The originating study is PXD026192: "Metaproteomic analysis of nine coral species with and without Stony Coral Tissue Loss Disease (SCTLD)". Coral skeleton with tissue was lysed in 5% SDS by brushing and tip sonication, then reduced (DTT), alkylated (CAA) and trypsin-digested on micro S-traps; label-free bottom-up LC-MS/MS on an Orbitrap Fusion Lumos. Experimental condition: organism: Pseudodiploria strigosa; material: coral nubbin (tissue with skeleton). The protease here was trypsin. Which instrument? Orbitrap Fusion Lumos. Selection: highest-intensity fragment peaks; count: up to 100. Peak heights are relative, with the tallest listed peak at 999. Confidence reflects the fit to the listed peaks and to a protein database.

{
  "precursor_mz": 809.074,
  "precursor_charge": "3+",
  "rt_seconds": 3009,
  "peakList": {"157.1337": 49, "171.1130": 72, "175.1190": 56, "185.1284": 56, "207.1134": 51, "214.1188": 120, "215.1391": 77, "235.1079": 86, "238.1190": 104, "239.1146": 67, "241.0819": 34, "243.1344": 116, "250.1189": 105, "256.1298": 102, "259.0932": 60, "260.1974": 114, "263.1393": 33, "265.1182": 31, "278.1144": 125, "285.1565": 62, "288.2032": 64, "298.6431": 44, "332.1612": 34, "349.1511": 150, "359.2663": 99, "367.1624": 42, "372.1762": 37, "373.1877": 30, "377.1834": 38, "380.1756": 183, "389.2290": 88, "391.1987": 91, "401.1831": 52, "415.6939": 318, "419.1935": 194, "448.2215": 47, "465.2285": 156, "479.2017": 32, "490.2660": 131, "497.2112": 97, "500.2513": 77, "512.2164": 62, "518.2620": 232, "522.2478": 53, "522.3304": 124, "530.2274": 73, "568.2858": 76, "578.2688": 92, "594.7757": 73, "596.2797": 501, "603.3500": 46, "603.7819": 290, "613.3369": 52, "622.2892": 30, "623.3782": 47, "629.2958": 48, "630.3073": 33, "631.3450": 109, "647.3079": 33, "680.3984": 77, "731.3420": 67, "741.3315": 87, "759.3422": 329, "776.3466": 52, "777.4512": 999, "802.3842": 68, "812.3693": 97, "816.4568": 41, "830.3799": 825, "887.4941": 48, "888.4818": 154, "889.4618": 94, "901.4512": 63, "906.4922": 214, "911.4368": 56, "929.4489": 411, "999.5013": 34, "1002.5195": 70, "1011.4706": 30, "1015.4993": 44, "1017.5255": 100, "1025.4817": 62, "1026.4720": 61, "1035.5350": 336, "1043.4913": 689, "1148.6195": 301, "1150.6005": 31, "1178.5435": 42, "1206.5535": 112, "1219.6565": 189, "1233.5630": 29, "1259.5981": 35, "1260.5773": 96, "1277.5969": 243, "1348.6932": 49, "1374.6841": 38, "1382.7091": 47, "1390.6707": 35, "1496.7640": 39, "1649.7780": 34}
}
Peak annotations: 260.1974 y2+, 906.4922 y8+, 1035.5350 y9+, 1148.6195 y10+, 1219.6565 y11+, 1382.7091 y12+, 1496.7640 y13+, 239.1146 b2+, 497.2112 b5+, 596.2797 b6+, 298.6431 b6++, 759.3422 b7+, 380.1756 b7++, 830.3799 b8+, 415.6939 b8++, 929.4489 b9+, 465.2285 b9++, 1043.4913 b10+, 522.2478 b10++, 1206.5535 b11+, 603.7819 b11++, 1277.5969 b12+, 1390.6707 b13+, 888.4818 y8-H2O+, 889.4618 y8-NH3+, 1017.5255 y9-H2O+, 479.2017 b5-H2O+, 578.2688 b6-H2O+, 741.3315 b7-H2O+, 812.3693 b8-H2O+, 911.4368 b9-H2O+, 1025.4817 b10-H2O+, 1026.4720 b10-NH3+, 594.7757 b11-H2O++, 568.2858 a6+, 802.3842 a8+, 901.4512 a9+, 1015.4993 a10+, 157.1337 internal-AL-CO, 171.1130 internal-AV, 185.1284 internal-AL, 207.1134 internal-YA-CO, 214.1188 internal-NV, 215.1391 internal-LE-CO, 235.1079 internal-YA, 238.1190 internal-PGT-H2O, 243.1344 internal-LE, 250.1189 internal-NY-CO, 256.1298 internal-PGT, 263.1393 internal-VY, 265.1182 internal-TY, 278.1144 internal-NY, 285.1565 internal-AVN, 349.1511 internal-NYA, 377.1834 internal-NVY, 419.1935 internal-PGTY, 448.2215 internal-NVYA
Top hit: HTGSNVYAVNYALEDPGTYILK (0.99)
Modified residues: none; Molecular formula: C110H165N27O35; Theoretical neutral mass: 2424.1961 Da; Backbone bonds with an ion: 12 of 21; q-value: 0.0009; Precursor neutral mass: 2424.200 Da